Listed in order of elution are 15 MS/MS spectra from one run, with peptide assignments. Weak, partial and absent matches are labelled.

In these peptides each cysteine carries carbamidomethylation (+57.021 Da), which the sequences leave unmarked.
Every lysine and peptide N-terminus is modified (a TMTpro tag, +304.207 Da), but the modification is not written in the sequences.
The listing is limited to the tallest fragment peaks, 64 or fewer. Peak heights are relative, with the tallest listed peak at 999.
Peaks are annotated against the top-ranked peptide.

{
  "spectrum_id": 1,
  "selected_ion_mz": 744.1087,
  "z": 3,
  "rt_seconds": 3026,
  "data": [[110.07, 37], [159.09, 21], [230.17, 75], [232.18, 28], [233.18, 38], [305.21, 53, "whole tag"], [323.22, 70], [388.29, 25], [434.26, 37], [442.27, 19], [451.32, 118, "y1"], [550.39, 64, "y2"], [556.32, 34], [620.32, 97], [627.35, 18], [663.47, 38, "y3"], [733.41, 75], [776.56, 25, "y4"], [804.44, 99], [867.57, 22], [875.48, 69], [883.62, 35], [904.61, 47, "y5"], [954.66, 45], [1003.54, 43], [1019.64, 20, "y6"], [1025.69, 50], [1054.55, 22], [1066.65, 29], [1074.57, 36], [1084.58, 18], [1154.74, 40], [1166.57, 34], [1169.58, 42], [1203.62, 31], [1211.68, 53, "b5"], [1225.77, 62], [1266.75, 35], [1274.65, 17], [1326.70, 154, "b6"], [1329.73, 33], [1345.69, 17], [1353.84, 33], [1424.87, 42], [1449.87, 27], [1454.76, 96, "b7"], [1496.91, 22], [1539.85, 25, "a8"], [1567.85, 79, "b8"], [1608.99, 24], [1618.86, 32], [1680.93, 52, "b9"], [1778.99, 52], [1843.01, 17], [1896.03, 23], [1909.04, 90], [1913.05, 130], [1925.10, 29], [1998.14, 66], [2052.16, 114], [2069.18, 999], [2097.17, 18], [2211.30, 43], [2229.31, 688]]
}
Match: TKEEDN(deam)QLIVK
P(correct): 99%
Error: +0.2 ppm
Explained intensity: 18%
Protein's organism: Rattus norvegicus

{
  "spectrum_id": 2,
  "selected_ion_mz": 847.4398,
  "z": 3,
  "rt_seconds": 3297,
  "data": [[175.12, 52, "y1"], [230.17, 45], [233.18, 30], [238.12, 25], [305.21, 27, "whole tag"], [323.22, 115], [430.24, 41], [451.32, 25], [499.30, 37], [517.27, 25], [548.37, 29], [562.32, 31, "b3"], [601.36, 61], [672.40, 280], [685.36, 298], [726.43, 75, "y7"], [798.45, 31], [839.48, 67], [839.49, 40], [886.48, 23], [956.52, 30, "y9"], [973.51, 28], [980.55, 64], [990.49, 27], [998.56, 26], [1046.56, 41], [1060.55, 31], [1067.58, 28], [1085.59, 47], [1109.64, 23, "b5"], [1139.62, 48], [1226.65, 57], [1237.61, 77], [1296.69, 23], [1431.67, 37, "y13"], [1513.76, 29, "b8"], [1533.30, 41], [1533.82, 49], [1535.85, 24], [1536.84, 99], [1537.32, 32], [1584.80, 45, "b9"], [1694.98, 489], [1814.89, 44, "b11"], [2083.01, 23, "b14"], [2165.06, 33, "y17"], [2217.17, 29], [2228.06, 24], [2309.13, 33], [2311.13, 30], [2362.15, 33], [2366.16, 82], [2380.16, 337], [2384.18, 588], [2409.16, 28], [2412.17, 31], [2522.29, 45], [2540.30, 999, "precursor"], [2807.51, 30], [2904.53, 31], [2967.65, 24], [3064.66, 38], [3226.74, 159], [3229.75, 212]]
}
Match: AADKDN(-nh3)CFATEGPNLVAR
P(correct): 40%

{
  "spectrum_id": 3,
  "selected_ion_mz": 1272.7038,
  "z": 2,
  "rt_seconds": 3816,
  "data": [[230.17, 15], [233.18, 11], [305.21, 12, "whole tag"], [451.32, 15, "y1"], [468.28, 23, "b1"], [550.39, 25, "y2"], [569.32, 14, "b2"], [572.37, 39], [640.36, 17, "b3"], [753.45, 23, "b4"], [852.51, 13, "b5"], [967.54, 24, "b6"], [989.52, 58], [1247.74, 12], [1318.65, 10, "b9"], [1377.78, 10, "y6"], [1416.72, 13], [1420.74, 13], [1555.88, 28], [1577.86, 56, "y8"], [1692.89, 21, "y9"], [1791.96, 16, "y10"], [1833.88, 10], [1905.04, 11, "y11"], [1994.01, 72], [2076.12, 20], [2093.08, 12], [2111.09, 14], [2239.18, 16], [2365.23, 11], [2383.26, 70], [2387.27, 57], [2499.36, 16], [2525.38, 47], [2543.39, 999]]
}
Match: YTALVDAEEKEDVK with a sodium ion in place of a proton (+21.982 Da); the site is not settled
P(correct): 90%
Protein's organism: Rattus norvegicus

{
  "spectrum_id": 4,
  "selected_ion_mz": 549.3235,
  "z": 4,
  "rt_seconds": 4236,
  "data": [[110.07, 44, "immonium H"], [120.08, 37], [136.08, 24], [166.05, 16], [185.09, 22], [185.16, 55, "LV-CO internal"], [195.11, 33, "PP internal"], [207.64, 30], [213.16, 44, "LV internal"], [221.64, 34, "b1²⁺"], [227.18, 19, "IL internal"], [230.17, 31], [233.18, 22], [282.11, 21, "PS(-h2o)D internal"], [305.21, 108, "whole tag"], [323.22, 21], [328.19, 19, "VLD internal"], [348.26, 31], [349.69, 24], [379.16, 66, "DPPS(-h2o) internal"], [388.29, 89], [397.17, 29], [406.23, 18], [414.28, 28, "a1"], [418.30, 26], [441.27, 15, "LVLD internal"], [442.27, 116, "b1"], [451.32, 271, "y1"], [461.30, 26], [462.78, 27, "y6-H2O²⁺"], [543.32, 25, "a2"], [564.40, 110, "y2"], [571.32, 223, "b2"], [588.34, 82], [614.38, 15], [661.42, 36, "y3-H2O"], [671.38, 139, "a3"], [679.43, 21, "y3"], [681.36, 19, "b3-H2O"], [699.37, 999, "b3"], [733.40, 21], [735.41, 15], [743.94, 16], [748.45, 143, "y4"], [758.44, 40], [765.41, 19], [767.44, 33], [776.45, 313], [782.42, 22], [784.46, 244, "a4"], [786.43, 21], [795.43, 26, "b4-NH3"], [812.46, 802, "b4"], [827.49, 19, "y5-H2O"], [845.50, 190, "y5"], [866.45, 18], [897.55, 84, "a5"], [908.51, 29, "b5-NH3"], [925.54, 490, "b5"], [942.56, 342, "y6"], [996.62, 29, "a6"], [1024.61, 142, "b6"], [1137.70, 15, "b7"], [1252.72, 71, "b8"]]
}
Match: HEQILVLDPPS(-h2o)DLK
P(correct): 65%
Runners-up: HEQILVLDPPSD(-h2o)LK (25%)
Positional isomers that this scan does not fully resolve.
Protein's organism: Rattus norvegicus

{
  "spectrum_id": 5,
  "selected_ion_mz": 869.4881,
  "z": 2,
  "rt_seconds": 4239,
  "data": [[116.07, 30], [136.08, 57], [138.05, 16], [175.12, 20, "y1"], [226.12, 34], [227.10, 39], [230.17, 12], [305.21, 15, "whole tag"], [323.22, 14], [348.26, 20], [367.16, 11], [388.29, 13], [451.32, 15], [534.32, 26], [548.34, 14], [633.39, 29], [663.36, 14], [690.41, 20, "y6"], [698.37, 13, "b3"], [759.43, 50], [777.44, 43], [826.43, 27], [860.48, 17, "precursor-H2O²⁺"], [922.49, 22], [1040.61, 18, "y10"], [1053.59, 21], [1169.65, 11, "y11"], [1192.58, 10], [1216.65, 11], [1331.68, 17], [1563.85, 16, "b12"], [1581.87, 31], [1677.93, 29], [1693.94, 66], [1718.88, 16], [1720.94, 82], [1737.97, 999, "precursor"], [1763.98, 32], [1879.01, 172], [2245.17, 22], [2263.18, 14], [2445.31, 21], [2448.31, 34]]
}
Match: LEEGPPVTTVLTR plus a sodium ion in place of a proton (+21.982 Da), site not determined
P(correct): 40%

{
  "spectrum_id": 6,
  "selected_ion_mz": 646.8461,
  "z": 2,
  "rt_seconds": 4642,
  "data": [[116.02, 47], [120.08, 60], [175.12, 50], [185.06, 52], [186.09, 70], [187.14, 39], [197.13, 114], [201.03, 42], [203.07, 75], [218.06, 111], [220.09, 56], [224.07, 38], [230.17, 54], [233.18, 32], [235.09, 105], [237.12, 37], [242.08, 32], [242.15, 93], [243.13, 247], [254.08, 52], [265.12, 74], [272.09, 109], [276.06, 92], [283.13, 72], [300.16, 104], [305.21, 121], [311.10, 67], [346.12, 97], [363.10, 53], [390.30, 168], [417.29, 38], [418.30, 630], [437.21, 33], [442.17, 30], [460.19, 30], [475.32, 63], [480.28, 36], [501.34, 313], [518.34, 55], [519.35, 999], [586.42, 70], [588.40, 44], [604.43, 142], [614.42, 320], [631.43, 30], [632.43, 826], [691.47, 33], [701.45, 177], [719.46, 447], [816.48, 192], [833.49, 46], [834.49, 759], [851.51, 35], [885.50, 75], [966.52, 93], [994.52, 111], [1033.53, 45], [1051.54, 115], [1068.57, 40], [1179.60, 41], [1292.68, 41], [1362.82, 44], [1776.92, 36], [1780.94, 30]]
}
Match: no confident match

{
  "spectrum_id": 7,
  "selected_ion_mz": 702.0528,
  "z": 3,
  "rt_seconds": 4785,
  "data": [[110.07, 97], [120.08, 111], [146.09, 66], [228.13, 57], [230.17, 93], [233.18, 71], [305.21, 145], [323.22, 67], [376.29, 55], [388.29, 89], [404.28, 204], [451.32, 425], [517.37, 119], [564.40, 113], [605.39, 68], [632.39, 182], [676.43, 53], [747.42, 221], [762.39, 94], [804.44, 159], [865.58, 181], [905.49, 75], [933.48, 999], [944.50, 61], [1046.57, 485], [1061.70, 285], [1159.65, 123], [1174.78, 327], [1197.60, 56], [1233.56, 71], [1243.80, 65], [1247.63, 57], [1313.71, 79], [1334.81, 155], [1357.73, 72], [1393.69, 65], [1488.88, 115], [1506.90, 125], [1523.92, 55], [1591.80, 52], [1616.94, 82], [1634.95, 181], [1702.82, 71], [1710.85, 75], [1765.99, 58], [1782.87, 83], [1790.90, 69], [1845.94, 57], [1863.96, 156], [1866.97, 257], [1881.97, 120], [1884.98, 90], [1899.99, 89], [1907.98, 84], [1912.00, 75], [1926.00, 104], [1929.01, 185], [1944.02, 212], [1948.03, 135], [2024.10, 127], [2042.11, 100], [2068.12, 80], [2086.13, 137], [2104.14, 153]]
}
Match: unidentified

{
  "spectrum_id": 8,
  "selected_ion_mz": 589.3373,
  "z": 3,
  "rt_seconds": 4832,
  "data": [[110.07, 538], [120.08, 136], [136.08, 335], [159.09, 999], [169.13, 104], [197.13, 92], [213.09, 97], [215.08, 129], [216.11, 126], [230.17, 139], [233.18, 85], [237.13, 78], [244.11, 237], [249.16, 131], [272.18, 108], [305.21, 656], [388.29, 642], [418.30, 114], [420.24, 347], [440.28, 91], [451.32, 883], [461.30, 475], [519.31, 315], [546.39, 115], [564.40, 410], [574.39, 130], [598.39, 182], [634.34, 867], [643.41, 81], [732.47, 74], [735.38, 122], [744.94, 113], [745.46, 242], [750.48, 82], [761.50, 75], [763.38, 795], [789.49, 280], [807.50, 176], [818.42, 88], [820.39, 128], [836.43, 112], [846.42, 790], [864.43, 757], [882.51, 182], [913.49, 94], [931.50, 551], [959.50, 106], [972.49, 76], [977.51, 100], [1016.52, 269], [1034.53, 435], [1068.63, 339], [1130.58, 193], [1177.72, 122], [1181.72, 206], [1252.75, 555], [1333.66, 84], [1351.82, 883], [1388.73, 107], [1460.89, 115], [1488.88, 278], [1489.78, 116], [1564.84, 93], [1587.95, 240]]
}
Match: unidentified

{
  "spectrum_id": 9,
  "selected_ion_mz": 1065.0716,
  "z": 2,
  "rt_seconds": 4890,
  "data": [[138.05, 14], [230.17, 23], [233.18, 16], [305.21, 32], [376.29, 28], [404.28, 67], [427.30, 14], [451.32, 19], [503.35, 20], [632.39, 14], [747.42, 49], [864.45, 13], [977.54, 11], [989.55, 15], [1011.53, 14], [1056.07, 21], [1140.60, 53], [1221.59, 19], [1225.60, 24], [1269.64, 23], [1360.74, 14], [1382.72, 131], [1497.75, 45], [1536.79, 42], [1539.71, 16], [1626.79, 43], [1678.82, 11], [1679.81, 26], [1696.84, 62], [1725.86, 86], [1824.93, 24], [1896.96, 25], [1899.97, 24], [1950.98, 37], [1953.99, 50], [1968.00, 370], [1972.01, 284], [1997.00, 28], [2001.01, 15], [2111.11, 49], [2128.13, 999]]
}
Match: none found

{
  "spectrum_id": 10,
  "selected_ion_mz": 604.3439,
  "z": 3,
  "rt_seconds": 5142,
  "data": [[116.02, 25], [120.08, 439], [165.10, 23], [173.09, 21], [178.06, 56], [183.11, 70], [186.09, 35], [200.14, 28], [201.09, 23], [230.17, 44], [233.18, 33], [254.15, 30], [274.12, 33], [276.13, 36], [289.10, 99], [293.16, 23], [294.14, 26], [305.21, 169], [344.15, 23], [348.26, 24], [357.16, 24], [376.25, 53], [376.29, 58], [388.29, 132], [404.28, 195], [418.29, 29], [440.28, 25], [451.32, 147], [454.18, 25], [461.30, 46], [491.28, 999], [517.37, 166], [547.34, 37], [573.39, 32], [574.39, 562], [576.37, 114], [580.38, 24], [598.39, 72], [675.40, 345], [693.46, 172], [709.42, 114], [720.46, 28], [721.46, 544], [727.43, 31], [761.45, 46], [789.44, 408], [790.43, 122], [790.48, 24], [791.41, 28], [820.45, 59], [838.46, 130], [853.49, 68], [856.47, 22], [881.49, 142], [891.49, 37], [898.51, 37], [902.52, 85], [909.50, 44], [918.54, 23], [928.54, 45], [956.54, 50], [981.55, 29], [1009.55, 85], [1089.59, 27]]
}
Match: unassigned

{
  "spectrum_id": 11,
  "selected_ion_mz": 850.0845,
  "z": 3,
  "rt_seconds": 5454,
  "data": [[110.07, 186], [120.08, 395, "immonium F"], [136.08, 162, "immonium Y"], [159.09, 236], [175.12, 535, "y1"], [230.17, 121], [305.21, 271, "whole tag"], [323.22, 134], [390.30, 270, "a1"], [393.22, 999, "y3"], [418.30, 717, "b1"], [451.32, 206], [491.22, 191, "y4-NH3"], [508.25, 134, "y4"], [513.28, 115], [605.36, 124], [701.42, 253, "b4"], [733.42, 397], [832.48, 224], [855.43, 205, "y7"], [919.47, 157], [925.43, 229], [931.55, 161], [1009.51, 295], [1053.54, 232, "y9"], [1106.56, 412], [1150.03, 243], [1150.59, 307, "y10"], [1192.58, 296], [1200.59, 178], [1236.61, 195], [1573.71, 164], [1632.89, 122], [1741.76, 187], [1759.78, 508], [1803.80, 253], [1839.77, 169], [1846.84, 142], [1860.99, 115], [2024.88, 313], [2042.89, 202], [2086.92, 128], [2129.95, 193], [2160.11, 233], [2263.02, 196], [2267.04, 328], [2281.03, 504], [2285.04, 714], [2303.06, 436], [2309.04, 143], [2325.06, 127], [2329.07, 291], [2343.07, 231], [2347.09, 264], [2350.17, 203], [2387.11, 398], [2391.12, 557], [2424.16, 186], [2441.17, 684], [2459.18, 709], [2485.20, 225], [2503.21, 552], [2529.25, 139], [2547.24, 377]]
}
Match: LPADTEVVCAPPTAYIDFAR with a calcium ion in place of two protons (+37.947 Da) (unlocalised)
P(correct): 40%

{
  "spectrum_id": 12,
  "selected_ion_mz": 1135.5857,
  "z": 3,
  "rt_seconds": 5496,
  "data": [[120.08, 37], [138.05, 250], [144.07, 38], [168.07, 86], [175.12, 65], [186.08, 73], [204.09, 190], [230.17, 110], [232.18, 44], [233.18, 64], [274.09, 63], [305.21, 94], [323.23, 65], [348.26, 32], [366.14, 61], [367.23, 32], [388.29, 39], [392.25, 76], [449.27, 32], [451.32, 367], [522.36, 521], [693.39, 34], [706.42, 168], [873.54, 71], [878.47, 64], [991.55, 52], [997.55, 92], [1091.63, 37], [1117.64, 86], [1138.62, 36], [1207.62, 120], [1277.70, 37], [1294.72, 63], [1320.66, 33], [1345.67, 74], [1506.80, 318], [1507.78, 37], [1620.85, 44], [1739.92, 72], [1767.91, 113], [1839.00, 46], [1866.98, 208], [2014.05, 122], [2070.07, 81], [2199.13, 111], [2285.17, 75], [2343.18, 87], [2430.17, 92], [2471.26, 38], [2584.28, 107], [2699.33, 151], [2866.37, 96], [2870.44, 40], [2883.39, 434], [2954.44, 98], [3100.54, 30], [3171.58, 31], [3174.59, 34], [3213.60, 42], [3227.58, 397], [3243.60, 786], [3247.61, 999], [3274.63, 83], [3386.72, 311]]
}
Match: no peptide assigned

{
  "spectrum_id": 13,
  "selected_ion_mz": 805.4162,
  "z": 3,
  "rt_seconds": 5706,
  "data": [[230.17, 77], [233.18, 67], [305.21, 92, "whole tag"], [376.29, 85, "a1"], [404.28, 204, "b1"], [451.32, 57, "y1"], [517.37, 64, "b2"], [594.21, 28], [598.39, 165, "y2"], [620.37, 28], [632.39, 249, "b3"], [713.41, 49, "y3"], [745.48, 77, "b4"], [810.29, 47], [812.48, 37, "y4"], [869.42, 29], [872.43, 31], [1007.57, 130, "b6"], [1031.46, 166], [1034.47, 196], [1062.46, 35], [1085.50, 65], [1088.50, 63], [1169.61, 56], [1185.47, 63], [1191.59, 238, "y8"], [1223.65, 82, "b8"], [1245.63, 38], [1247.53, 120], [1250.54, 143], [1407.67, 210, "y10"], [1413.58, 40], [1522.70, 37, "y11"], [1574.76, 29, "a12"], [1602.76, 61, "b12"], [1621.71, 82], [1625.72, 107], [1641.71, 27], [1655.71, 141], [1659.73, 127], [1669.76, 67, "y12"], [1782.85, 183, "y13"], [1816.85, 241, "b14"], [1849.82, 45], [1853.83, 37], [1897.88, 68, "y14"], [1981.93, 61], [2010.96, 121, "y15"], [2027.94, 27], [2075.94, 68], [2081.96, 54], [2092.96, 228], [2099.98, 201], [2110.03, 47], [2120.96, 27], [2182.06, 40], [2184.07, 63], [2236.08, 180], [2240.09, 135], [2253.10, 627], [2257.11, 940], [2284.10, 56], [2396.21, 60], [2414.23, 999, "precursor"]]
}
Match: VIDIFDTDGNGEVDFK + a sodium ion in place of a proton (+21.982 Da) (site open)
P(correct): 90%
Protein's organism: Rattus norvegicus

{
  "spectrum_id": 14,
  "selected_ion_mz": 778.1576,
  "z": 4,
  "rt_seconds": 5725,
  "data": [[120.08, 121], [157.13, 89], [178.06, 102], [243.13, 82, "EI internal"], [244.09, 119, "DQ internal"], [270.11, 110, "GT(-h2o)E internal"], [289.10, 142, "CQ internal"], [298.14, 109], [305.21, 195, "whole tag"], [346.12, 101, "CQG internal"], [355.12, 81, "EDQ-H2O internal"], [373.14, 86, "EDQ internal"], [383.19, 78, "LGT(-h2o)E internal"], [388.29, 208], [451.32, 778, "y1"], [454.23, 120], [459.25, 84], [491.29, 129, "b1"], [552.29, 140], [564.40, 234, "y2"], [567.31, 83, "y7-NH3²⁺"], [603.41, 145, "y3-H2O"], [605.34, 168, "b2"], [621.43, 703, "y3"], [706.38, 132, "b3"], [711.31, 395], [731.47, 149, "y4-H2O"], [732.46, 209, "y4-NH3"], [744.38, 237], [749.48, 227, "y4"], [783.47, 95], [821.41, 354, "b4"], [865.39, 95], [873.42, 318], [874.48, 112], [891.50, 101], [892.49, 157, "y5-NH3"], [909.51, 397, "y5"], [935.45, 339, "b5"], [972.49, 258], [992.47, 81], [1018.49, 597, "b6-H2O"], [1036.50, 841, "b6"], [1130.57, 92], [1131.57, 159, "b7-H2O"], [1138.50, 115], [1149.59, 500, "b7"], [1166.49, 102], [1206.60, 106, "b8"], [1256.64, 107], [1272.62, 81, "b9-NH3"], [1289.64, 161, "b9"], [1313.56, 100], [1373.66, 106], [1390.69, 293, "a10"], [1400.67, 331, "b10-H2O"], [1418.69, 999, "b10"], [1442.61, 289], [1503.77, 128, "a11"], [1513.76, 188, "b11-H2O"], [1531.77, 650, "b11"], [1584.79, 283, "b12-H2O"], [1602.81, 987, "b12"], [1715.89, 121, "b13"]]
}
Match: WNTDNTLGT(-h2o)EIAIEDQICQGLK
P(correct): 80%
Runners-up: WNTDNTLGTE(-h2o)IAIEDQICQGLK (5%)
Positional isomers that this scan does not fully resolve.
Protein's organism: Rattus norvegicus

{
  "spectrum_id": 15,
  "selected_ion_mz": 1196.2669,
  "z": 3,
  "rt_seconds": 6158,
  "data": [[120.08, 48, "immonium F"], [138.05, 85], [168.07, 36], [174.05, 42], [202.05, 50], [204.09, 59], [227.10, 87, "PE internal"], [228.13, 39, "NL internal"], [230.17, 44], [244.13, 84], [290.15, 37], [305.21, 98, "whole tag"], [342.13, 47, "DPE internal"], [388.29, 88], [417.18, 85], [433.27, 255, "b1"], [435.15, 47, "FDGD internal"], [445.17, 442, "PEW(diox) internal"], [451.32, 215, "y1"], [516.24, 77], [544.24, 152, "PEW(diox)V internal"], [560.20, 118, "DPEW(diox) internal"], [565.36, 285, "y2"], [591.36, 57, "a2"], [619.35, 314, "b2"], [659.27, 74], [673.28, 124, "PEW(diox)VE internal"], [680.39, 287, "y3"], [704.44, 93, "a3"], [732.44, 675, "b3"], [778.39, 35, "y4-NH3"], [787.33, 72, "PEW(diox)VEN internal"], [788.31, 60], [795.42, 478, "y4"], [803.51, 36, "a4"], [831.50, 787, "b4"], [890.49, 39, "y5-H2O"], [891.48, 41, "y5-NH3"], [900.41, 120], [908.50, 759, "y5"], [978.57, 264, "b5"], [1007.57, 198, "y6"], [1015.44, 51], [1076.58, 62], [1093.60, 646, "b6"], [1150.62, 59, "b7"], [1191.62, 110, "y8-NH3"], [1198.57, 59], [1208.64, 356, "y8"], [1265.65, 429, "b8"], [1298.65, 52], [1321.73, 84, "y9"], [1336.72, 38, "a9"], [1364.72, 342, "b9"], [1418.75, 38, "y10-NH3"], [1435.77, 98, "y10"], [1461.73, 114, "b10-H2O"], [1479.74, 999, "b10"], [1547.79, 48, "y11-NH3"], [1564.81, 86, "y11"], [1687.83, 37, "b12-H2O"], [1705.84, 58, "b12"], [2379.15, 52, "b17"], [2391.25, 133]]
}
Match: QWIVFDGDVDPEW(diox)VENLNSVLDDNK
P(correct): 90%
Error: +0.8 ppm
Explained intensity: 88%

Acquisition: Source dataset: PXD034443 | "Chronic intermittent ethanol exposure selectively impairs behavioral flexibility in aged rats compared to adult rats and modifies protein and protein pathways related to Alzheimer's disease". The sample derives from Rattus norvegicus. Sample conditions: material: hippocampus; time: aged (70 weeks old at start); tmt mix: ethanol gavage and water gavage rats; fraction: 23. The protease used was trypsin. Measurements were performed with Q Exactive HF as the instrument.